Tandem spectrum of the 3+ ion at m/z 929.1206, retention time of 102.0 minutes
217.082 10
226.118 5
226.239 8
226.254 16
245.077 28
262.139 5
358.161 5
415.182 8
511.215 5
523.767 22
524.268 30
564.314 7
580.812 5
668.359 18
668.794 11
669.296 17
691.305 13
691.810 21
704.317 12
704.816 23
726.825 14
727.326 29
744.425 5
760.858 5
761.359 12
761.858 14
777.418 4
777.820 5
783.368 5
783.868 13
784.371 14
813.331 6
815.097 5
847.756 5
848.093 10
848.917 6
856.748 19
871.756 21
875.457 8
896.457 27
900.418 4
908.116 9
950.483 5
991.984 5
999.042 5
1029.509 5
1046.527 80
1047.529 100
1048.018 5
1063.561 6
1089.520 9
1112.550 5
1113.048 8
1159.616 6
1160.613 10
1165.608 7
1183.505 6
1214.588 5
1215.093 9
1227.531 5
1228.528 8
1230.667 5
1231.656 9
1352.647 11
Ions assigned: 262.139 -> y2+ +DK, 744.425 -> y8+, 668.359 -> y13++, 848.917 -> y16++ +PPS[Phospho], 1048.018 -> y19++ +IER, 1112.550 -> y20++ +E, 1214.588 -> y22++ +GF, 847.756 -> y23+++ +L, 245.077 -> b2+ +DE, 358.161 -> b3+ +L, 415.182 -> b4+ +G, 691.305 -> b6+ +FE, 1089.520 -> b9+ +IER, 999.042 -> y19-H3PO4++, 1063.561 -> y20-H3PO4++, 1165.608 -> y22-H3PO4++, 1352.647 -> b12-H3PO4+, 217.082 -> a2+, 896.457 -> prec-H3PO4+++, 848.093 -> y23+++ isotope, 1113.048 -> y20++ isotope, 1215.093 -> y22++ isotope
Candidate peptides:
#1 DELGFEIERPPS[Phospho]PPM[Oxidation]HLAAGLGIDK, fairly confident, 90%
Modified residues: phosphorylation on S12 and oxidation on M15; Bonds covered: 9 of 24; Measured neutral mass: 2784.340 Da

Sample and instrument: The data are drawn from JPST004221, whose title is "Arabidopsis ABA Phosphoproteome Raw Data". The specimen is from Arabidopsis thaliana. Experimental condition: strain: Col-0; genotype: wild type; material: shoot; treatment: abscisic acid (ABA); dose: 50 µM; time: 90 min; extract: phosphopeptide enrichment (HAMMOC). Proteins were proteolysed with trypsin. The measurements used Q Exactive as the mass spectrometer and HCD for fragmentation.